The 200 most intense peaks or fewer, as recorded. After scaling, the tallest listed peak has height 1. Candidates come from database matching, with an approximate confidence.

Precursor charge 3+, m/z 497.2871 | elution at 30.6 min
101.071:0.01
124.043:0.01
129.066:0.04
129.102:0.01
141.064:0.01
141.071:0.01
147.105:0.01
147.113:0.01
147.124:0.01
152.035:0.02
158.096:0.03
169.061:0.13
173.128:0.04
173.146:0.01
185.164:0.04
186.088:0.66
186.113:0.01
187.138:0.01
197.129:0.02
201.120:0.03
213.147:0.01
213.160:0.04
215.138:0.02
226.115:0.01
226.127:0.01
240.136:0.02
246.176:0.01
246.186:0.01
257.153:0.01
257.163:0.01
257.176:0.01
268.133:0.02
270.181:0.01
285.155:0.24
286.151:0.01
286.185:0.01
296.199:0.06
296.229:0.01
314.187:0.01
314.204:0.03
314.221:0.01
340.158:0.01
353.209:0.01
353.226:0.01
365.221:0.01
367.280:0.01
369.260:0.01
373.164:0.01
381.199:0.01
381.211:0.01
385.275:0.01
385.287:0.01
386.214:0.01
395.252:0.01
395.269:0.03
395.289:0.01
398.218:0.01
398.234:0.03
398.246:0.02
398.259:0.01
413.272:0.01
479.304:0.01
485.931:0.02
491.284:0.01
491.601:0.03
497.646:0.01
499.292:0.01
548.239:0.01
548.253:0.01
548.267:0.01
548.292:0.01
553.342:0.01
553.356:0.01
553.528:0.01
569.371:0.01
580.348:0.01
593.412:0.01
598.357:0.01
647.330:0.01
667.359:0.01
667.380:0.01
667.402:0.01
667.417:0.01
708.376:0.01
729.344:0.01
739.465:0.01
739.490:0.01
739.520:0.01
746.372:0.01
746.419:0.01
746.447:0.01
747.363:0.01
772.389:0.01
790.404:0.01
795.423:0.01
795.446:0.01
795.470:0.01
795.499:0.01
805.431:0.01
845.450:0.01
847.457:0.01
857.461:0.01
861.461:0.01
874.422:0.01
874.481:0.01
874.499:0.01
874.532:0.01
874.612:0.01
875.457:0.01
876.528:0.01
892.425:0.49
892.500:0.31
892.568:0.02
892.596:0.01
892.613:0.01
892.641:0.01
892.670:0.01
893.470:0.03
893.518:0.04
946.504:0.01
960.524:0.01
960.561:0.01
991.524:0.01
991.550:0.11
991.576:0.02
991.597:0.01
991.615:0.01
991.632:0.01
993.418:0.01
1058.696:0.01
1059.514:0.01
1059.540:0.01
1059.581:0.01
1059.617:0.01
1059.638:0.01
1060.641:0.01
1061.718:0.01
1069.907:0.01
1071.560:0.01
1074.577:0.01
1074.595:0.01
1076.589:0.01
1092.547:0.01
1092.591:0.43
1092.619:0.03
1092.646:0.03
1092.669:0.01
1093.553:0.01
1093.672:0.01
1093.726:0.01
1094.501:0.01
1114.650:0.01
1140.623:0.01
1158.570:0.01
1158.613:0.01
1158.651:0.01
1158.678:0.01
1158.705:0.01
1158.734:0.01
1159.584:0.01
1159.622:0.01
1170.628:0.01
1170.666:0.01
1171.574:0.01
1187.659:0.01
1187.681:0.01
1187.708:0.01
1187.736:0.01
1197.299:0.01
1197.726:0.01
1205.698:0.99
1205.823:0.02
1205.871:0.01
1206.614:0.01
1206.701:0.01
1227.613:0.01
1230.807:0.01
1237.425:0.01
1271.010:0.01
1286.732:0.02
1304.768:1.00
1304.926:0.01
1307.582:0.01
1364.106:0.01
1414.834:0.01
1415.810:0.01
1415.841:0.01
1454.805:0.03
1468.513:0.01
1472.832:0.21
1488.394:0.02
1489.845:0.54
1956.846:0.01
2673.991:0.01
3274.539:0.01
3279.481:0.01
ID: GQVITVPQNHAVVK
Probability correct: 99%
Mods: none; Chemical formula: C66H112N20O19; Calculated mass: 1488.8413 Da; Bond coverage: 12 of 13; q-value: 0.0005; Precursor neutral mass: 1488.839 Da
Ion assignments: 101.071 is immonium Q, 129.102 is y1-H2O, 147.113 is y1, 169.061 is b2-NH3, 173.128 is y3++, 185.164 is int(VI-CO), 186.088 is b2, 197.129 is int(VP), 213.160 is int(VI), 215.138 is int(IT), 246.186 is y2, 257.163 is a3, 268.133 is b3-NH3, 270.181 is int(AVV), 285.155 is b3, 381.211 is b4-NH3, 398.234 is b4, 491.284 is precursor-H2O+++, 499.292 is b5, 553.342 is y5, 580.348 is b6-H2O, 598.357 is b6, 647.330 is int(PQNHAV), 667.380 is y6, 795.446 is y7, 892.500 is y8, 991.576 is y9, 1074.577 is b10, 1074.595 is y10-H2O, 1092.619 is y10, 1187.681 is y11-H2O, 1205.698 is y11, 1304.768 is y12, 1414.834 is y13-H2O, 1415.810 is y13-NH3, 1415.841 is y13-H2O iso1, 1489.845 is precursor

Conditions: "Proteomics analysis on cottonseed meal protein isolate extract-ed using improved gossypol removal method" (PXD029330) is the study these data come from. In terms of species, the sample is from Gossypium hirsutum. Experimental condition: material: cottonseed meal protein isolate; treatment: gossypol removal (phosphoric acid in ethanol). The peptides come from proteins digested with trypsin. The experiment used TripleTOF 6600 as its mass spectrometer.